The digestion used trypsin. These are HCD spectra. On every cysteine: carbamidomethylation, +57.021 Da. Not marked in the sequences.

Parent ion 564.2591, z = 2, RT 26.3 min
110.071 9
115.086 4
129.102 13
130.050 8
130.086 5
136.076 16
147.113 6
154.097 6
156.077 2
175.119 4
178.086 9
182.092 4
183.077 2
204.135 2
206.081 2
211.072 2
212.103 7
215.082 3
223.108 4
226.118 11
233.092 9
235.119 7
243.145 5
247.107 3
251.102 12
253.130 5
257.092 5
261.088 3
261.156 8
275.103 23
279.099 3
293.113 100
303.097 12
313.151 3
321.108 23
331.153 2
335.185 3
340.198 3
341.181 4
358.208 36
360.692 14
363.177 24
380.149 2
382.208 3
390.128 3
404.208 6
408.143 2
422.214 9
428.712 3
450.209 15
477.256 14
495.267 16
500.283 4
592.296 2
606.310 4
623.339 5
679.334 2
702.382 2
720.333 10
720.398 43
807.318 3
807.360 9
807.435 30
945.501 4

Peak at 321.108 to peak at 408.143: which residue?
Taking the difference yields 87.035, in agreement with serine (S), residue mass 87.032.

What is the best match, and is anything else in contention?
[Acetyl]-DYSPQHPNK
P(correct): 0.99

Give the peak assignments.
110.071 -> imm. H; 129.102 -> y1-H2O; 130.050 -> a1; 130.086 -> y1-NH3; 136.076 -> imm. Y; 147.113 -> y1; 212.103 -> internal-PN; 223.108 -> internal-YS-CO; 226.118 -> internal-PQ; 233.092 -> internal-YS-H2O; 235.119 -> internal-HP; 243.145 -> y2-H2O; 251.102 -> internal-YS; 261.156 -> y2; 293.113 -> a2; 303.097 -> b2-H2O; 313.151 -> internal-SPQ; 321.108 -> b2; 340.198 -> y3-H2O; 341.181 -> y3-NH3; 358.208 -> y3; 360.692 -> y6²⁺; 363.177 -> internal-PQH; 380.149 -> a3; 390.128 -> b3-H2O; 404.208 -> y7²⁺; 408.143 -> b3; 450.209 -> internal-SPQH; 477.256 -> y4-H2O; 495.267 -> y4

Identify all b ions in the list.
b2 and b3.

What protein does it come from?
Olfactomedin-4 (OLFM4, Q6UX06), residues 277 to 285.